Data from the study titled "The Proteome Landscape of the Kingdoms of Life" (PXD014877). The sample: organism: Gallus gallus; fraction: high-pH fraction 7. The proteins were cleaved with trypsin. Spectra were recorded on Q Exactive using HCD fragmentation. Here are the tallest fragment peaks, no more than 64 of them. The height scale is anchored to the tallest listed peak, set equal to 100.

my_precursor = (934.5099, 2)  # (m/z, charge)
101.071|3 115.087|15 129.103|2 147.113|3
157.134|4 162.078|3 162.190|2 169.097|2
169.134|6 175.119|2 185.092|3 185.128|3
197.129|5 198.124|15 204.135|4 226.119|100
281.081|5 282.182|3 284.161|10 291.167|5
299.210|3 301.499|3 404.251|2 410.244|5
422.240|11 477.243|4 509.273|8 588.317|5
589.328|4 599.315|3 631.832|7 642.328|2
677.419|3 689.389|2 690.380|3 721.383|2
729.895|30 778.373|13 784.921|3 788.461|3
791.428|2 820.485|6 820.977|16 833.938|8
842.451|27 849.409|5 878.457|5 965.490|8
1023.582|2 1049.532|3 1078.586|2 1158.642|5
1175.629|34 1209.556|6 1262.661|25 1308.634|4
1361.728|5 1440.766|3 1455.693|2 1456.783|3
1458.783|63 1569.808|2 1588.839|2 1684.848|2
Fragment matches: 147.113 [y(1)] | 204.135 [y(2)] | 291.167 [y(3)] | 404.251 [y(4)] | 589.328 [y(6)] | 690.380 [y(7)] | 791.428 [y(8)] | 878.457 [y(9)] | 965.490 [y(10)] | 1078.586 [y(11)] | 1175.629 [y(12)] | 588.317 [y(12)++] | 1262.661 [y(13)] | 631.832 [y(13)++] | 1361.728 [y(14)] | 1458.783 [y(15)] | 729.895 [y(15)++] | 842.451 [y(17)++] | 185.128 [b(2)] | 282.182 [b(3)] | 410.244 [b(4)] | 129.103 [y(1)-H2O] | 1440.766 [y(15)-H2O] | 721.383 [y(15)-NH3++] | 1569.808 [y(16)-NH3] | 784.921 [y(16)-H2O++] | 833.938 [y(17)-NH3++] | 157.134 [a(2)] | 169.134 [PV-CO internal] | 197.129 [PV internal] | 198.124 [PQ-CO internal] | 226.119 [PQ internal] | 284.161 [PVS internal] | 422.240 [PQPV internal] | 509.273 [PQPVS internal] | 101.071 [immonium Q]
Leading candidate: ALPQPVSPLSSTTGQLSGK (very high, 99%)
Modified residues: none
Theoretical neutral mass: 1867.0051 Da
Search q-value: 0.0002
Organism: Gallus gallus
Order not shown by the fragments: A1-L2, G14-Q15
Probable co-eluting peptide: SPAGTFVC[Carbamidomethyl]SLAPYNQEK, charge 2, m/z 934.95; its peaks: 185.092 [b(2)] | 778.373 [y(6)] | 849.409 [y(7)] | 1049.532 [y(9)] | 1209.556 [y(10)] | 1308.634 [y(11)] | 1455.693 [y(12)]